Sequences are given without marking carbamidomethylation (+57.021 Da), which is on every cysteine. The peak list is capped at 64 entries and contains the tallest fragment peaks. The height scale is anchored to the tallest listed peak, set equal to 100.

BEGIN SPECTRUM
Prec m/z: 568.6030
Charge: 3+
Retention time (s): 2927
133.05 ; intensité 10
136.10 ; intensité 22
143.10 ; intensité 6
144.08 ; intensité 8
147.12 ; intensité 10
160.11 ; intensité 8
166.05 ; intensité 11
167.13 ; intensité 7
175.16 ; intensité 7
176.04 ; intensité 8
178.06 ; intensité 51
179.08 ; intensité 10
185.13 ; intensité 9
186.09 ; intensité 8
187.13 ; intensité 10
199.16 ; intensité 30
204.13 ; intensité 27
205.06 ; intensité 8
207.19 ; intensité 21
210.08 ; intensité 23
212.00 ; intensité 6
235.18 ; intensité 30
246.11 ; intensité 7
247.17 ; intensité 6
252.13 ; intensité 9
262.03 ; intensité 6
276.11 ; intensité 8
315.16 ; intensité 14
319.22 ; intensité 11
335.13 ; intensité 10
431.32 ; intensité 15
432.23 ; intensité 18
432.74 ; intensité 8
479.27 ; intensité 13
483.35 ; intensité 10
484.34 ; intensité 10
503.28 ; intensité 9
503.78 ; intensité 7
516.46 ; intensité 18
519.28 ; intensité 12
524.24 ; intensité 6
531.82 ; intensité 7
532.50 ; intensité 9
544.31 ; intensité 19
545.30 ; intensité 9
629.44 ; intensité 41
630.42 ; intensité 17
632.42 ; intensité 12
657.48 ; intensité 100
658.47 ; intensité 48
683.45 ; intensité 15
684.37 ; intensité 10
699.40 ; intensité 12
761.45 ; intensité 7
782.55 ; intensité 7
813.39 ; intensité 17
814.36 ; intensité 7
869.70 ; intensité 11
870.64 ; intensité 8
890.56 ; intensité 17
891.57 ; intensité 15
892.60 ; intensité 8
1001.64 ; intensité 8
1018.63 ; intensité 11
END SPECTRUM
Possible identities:
* [Gln->pyro-Glu]-QYRLIPHNGYCDGK, probability 99%
Theoretical neutral mass: 1702.7886 Da
Error: -0.8 ppm
Explained intensity: 41%
Backbone bonds with an ion: 9 of 13
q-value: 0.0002
Order not shown by the fragments: Q1-R3, P6-H7, G9-Y10
Fragment annotation:
- 136.10: imm Y
- 147.12: y1
- 160.11: y3++
- 187.13: y2-NH3
- 204.13: y2
- 319.22: y3
- 431.32: b3
- 479.27: y4
- 503.28: b8++
- 524.24: y9++
- 544.31: b4
- 545.30: b4 isotope
- 629.44: a5
- 657.48: b5
- 658.47: b5 isotope
- 699.40: y6
- 813.39: y7
- 814.36: y7 isotope

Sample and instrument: Enzyme used for proteolysis: trypsin. Ion dissociation was performed by HCD. Fragment tolerance: 0.5 m/z.